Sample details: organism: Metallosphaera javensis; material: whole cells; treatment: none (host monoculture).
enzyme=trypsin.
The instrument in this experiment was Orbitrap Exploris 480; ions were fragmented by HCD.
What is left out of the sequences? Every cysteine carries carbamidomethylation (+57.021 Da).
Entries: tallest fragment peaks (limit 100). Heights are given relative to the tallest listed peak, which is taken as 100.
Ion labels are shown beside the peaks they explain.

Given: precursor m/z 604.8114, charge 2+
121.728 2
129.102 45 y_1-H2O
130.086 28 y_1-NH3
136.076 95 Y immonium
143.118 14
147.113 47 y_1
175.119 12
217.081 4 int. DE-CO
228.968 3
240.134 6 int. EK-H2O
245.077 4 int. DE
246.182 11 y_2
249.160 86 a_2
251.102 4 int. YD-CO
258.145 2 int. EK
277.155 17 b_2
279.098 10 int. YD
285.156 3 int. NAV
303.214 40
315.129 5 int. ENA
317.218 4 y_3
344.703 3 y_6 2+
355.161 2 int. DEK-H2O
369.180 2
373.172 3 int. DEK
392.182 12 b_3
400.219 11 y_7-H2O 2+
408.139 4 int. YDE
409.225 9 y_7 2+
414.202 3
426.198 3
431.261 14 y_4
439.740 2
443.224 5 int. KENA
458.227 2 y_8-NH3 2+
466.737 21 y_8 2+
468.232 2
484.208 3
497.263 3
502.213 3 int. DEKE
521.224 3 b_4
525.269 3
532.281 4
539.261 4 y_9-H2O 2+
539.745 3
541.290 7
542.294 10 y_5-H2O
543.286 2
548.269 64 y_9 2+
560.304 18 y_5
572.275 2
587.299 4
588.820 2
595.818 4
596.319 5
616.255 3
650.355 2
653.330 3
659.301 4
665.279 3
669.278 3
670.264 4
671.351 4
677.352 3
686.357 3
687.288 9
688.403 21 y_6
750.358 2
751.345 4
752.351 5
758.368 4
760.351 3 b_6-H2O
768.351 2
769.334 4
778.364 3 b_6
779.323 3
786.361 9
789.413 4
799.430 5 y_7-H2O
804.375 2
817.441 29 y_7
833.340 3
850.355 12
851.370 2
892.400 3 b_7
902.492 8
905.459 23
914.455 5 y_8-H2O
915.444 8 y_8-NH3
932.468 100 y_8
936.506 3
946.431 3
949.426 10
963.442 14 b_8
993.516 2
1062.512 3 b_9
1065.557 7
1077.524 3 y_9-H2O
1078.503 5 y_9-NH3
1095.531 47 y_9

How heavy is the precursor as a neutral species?
Take the m/z, subtract 1.00728, multiply what remains by 2, and you get 1207.608 Da.

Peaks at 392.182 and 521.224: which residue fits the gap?
Taking the difference yields 129.042, in agreement with glutamate (E), residue mass 129.043.

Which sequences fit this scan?
IYDEKENAVK - confident

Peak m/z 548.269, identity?
m/z 548.269 is y_9 2+: the last 9 residues (YDEKENAVK), charge 2+.

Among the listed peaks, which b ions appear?
b2, b3, b4, b6, b7, b8 and b9.